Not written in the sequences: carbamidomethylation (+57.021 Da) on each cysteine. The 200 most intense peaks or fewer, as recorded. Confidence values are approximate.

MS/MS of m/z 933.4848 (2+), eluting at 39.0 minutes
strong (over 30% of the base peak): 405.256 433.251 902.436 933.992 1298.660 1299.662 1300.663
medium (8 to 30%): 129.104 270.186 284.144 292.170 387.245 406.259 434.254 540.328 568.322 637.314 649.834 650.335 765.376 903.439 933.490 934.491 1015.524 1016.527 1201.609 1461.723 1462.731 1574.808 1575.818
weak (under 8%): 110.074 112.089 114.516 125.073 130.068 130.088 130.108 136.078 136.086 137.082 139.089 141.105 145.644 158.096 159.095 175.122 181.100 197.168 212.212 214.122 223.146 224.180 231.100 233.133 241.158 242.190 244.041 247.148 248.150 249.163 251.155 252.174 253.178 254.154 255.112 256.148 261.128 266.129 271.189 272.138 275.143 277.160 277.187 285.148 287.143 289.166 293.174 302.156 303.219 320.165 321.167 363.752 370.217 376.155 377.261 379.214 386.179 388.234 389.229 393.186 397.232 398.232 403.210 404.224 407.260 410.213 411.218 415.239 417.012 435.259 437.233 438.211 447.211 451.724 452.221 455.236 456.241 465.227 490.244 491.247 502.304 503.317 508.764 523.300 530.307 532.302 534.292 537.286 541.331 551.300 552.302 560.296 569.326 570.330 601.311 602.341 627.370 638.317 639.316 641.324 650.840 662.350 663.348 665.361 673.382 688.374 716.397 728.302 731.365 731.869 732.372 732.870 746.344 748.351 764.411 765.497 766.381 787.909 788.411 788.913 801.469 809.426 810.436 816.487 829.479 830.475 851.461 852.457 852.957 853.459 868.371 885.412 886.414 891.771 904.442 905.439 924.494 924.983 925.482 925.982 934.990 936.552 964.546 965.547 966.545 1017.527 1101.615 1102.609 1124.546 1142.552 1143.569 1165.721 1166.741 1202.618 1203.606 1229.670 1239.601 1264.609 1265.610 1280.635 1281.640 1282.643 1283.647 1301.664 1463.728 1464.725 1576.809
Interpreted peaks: 110.07 H immonium, 112.09 R-NH3 immonium, 136.08 Y immonium, 137.08 Y immonium M+1, 158.10 y1-NH3, 159.10 W immonium, 175.12 y1, 233.13 int. YP-CO, 242.19 int. KL, 249.16 int. LY-CO, 251.16 int. IH, 256.15 int. PW-CO, 261.13 int. YP, 266.13 int. HQ, 272.14 y2-NH3, 275.14 b2-NH3, 277.16 int. LY, 284.14 int. PW, 285.15 int. PW M+1, 289.17 y2, 292.17 b2, 293.17 b2 M+1, 377.26 a3, 379.21 int. IHQ, 387.25 b3-H2O, 397.23 int. PWI, 398.23 int. PWI M+1, 403.21 y3, 405.26 b3, 406.26 b3 M+1, 407.26 b3 M+2, 447.21 int. YPW, 451.72 y7 2+, 490.24 y4, 491.25 y4 M+1, 534.29 int. PWIH, 540.33 a4, 541.33 a4 M+1, 560.30 int. LYPW, 568.32 b4, 569.33 b4 M+1, 570.33 b4 M+2, 601.31 y9 2+, 637.31 y5, 638.32 y5 M+1, 639.32 y5 M+2, 641.32 y10-NH3 2+, 649.83 y10 2+, 650.34 y10 2+ M+1, 650.84 y10 2+ M+2, 662.35 int. PWIHQ, 731.37 y11 2+, 731.87 y11 2+ M+1, 732.37 y11 2+ M+2, 732.87 y11 2+ M+3, 748.35 y6-NH3, 765.38 y6, 766.38 y6 M+1, 787.91 y12 2+, 788.41 y12 2+ M+1, 788.91 y12 2+ M+2, 809.43 int. PWIHQF, 810.44 int. PWIHQF M+1, 851.46 b6, 885.41 y7-NH3, 886.41 y7-NH3 M+1, 902.44 y7, 903.44 y7 M+1, 904.44 y7 M+2, 905.44 y7 M+3, 924.49 precursor-H2O 2+, 924.98 precursor-NH3 2+, 933.49 precursor 2+, 933.99 precursor 2+ M+1, 934.49 precursor 2+ M+2, 934.99 precursor 2+ M+3, 936.55 a7, 964.55 b7, 965.55 b7 M+1, 966.55 b7 M+2, 1015.52 y8, 1016.53 y8 M+1, 1017.53 y8 M+2, 1101.62 b8, 1201.61 y9, 1202.62 y9 M+1, 1229.67 b9, 1281.64 y10-NH3, 1282.64 y10-NH3 M+1, 1283.65 y10-NH3 M+2, 1298.66 y10, 1299.66 y10 M+1, 1300.66 y10 M+2, 1301.66 y10 M+3, 1461.72 y11, 1462.73 y11 M+1, 1463.73 y11 M+2, 1464.73 y11 M+3, 1574.81 y12, 1575.82 y12 M+1, 1576.81 y12 M+2
What it could be: {"YKLYPWIHQFSNNR": "99%"}
Formula: C89H124N24O21 | Calculated monoisotopic mass: 1864.9373 Da | Precursor error: +9.5 ppm | Explained intensity: 80% | Bond coverage: 12 of 13 | Protein: Carnosine N-methyltransferase (CARNMT1, Q8N4J0) | Position in protein: 251-264 | Neutral mass: 1864.955 Da

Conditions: The sample under study is from Homo sapiens. Cleavage enzyme: trypsin. Dissociation method: HCD.